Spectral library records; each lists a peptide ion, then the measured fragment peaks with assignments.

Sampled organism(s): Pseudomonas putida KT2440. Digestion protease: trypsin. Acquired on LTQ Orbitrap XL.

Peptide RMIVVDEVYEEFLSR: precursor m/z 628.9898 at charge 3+
136.076 768 immonium Y
143.118 285
171.113 44
175.119 191 y1
228.133 178
245.076 89 internal-DE
262.150 200 y2
293.115 46 internal-YE
375.232 46 y3
472.322 101
500.303 109 b4
522.304 233 y4
546.324 387
599.366 98 b5
651.343 495 y5
656.446 189
714.395 498 b6
716.427 461
780.388 544 y6
785.491 313
843.435 999 b7
913.535 104
942.508 496 b8
943.451 803 y7
ID confidence: very high, 99%

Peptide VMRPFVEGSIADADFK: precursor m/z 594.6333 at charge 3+
129.102 340 y1-18
136.076 40
147.112 166 y1
155.117 82
157.133 44
173.128 76
187.071 76 internal-EG
294.181 941 y2
351.711 90
387.216 82 b3
480.243 194 y4
631.336 532 b5
666.308 999 y6
702.406 92 a6
730.401 422 b6
779.385 95 y7
859.447 189 b7
916.463 136 b8
923.446 173 y9
985.491 283 b9-18
1003.502 334 b9
ID confidence: very high, 99%